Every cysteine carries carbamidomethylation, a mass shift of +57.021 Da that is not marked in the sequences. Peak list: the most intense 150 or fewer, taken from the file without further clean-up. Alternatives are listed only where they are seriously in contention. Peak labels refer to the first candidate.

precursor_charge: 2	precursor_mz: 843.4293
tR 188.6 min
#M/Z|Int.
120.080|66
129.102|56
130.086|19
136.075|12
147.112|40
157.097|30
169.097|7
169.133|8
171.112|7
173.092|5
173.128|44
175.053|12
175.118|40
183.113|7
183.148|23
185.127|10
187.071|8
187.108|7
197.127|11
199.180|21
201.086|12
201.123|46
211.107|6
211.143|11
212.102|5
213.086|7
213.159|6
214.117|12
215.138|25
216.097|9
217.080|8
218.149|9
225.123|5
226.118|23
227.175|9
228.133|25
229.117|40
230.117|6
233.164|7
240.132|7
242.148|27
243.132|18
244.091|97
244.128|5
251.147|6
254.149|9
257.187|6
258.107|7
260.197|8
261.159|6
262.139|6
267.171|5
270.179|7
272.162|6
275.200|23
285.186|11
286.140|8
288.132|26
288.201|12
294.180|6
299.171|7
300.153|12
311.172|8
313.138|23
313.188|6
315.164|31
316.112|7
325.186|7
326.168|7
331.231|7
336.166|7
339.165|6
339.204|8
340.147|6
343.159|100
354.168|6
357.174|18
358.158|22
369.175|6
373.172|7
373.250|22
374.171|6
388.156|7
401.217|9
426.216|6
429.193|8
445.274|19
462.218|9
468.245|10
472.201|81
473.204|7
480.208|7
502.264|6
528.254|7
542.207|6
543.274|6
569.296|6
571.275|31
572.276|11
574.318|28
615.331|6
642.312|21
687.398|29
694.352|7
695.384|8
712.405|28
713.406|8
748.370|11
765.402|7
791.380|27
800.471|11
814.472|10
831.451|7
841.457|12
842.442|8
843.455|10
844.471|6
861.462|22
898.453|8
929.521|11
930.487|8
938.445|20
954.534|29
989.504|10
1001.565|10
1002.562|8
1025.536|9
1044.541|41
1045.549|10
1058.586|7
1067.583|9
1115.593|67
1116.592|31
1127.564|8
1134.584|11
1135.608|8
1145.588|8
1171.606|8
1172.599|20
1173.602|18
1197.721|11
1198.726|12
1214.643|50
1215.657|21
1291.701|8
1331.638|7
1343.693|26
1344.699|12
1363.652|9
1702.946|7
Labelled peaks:
147.112 y(1) +K
218.149 y(2) +A
331.231 y(3) +L
445.274 y(4) +N
574.318 y(5) +E
687.398 y(6) +L
800.471 y(7) +L
929.521 y(8) +E
1044.541 y(9) +D
1115.593 y(10) +A
1214.643 y(11) +V
1343.693 y(12) +E
244.091 b(2) +[+43.0058]-AE
343.159 b(3) +V
472.201 b(4) +E
571.275 b(5) +V
642.312 b(6) +A
129.102 y(1)-H2O
130.086 y(1)-NH3
201.123 y(2)-NH3
216.097 a(2)
315.164 a(3)
543.274 a(5)
286.140 int VAD
299.171 int NLA
300.153 int EVA
316.112 int ADE
339.165 int LEN-H2O
340.147 int EVE-H2O
357.174 int LEN
358.158 int EVE
429.193 int ADEL
473.204 b(4) isotope
572.276 b(5) isotope
1045.549 y(9) isotope
1116.592 y(10) isotope
1215.657 y(11) isotope
1344.699 y(12) isotope
ID: [+43.0058]-AEVEVADELLENLAK - 99%
Calculated monoisotopic mass: 1684.8519 Da; Protein match: Golgi to ER traffic protein 4 homolog (GET4, Q7L5D6); Location: 96-110; Residues whose order the peaks leave open: A1-E2

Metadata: Species sampled: Homo sapiens. Experimental condition: run type: fraction series; strain: HEK293; material: cells; dose: 1 mg peptide; fraction: 01. The sample was digested using trypsin. Fragmentation: HCD.